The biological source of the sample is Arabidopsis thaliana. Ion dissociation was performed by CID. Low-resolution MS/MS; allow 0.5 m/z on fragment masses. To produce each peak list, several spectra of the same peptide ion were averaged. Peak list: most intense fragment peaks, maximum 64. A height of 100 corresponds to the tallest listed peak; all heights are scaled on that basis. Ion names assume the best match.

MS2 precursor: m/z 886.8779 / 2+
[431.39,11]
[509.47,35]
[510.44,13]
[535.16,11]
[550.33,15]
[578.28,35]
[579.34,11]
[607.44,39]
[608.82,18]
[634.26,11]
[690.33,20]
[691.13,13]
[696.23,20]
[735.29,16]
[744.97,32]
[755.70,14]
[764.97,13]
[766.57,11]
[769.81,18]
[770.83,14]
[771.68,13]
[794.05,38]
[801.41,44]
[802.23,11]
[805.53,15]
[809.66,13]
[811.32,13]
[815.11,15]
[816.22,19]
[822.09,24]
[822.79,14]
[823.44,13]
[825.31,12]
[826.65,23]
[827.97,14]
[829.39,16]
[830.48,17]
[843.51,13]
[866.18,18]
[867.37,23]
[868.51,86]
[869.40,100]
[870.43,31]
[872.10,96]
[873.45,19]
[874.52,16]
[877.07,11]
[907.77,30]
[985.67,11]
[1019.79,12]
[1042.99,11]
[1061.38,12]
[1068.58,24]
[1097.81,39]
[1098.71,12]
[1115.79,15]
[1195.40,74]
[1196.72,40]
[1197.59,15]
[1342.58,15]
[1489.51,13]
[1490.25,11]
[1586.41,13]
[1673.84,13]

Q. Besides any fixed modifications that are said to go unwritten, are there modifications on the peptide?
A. Yes. What should be reported: dimethylation on the N-terminus, phosphorylation on T9 and phosphorylation on S11.

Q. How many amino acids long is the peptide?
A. Peptide length = 14 residues.

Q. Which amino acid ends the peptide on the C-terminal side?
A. It is arginine (R).

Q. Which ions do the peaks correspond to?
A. 607.44 y(5); 1195.40 y(9); 1342.58 y(10); 1489.51 y(11); 1586.41 y(12); 794.05 y(12) 2+; 1673.84 y(13); 431.39 b(4); 578.28 b(5); 690.33 y(6)-H3PO4; 744.97 y(12)-H3PO4 2+; 1068.58 b(9)-H3PO4; 550.33 a(5); 579.34 b(5) iso1

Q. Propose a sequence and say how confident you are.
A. (+28.03)-ASPFFPFYT(+79.97)PS(+79.97)PAR, 0.99